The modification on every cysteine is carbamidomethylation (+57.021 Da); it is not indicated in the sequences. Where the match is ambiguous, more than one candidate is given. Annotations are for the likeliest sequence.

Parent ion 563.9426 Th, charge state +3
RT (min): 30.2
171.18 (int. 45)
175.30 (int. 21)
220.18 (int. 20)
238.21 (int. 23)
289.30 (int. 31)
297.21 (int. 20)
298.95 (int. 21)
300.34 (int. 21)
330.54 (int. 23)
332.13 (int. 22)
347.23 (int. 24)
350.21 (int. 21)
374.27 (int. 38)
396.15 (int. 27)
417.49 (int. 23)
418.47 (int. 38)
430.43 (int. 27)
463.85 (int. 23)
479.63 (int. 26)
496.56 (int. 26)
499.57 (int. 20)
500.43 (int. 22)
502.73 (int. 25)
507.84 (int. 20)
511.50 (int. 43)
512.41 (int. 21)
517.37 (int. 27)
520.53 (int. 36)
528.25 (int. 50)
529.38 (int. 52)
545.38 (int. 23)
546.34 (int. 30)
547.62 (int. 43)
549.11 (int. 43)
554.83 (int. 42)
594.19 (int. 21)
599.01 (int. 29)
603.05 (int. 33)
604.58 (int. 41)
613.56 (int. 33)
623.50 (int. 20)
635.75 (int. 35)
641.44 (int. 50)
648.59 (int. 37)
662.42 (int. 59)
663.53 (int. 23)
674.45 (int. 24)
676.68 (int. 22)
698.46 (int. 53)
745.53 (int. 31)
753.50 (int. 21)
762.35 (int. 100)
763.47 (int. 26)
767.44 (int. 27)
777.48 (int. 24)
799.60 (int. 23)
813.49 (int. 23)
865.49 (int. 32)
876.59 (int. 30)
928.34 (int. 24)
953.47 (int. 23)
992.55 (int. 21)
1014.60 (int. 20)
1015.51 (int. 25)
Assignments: 175.30 -> y1 +R; 289.30 -> y2 +N; 418.47 -> y3 +E; 547.62 -> y4 +E; 648.59 -> y5 +T; 762.35 -> y6 +N; 992.55 -> y8 +TE; 528.25 -> b4; 641.44 -> b5 +I; 698.46 -> b6 +G; 799.60 -> b7 +T; 623.50 -> b5-H2O; 500.43 -> a4; 763.47 -> y6 iso1
Top candidate: (carb)-RLQSIGTENTEENR
Probability correct: 80%
Next best: other (confidence 20%)
Measured neutral mass: 1688.806 Da

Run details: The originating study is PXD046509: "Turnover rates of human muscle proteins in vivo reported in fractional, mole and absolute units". Species: Homo sapiens. The sample: material: vastus lateralis muscle; clinical group: healthy, physically active; treatment: daily deuterium oxide (D2O) intake; time: day 8 of D2O intake. The proteins were cleaved with trypsin. The peptide ions were fragmented by HCD; the mass spectrometer was Q Exactive HF. Expect fragment mass errors of up to 0.5 m/z.